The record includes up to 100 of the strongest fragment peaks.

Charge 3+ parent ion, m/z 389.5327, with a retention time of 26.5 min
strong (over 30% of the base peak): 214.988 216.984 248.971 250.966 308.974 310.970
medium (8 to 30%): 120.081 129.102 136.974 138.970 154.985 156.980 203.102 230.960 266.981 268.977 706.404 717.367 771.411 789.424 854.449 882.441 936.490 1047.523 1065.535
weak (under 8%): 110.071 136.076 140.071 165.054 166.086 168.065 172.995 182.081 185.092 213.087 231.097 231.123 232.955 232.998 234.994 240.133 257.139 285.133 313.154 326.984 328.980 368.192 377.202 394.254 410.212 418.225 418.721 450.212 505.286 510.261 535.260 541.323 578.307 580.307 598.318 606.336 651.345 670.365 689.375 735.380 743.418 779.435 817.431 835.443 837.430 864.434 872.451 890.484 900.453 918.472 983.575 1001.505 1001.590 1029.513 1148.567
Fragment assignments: 120.081 [imm F] | 936.490 [y7] | 1047.523 [y8-H2O] | 203.102 [a2] | 706.404 [y5] | 1065.535 [y8] | 231.097 [b2] | 166.086 [y1] | 313.154 [y2] | 1001.505 [b8] | 918.472 [y7-H2O] | 450.212 [y3] | 110.071 [imm H] | 578.307 [y4] | 817.431 [y6-H2O] | 213.087 [b2-H2O] | 835.443 [y6] | 541.323 [KKHF internal] | 689.375 [y5-NH3] | 394.254 [KKH internal] | 418.225 [y6++]
Top hit: TETEKKHFF
Estimated confidence: high, 99%
Modifications: none
Formula: C54H79N13O16
Calculated mass: 1165.5768 Da
Matched intensity: 21%
Bonds covered: 8 of 8
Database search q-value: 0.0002
Taxon: Homo sapiens
Neutral mass: 1165.576 Da

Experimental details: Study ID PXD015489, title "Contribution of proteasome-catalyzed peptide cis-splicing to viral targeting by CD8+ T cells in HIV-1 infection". Sample species: Homo sapiens. Sample conditions: strain: C8166; material: T cell line cells; treatment: HIV-1 IIIB infection; extract: HLA class I-bound peptides (W6/32 immunoprecipitation). Digestion: none; peptides measured without protease treatment. These spectra were measured on Orbitrap Fusion Lumos.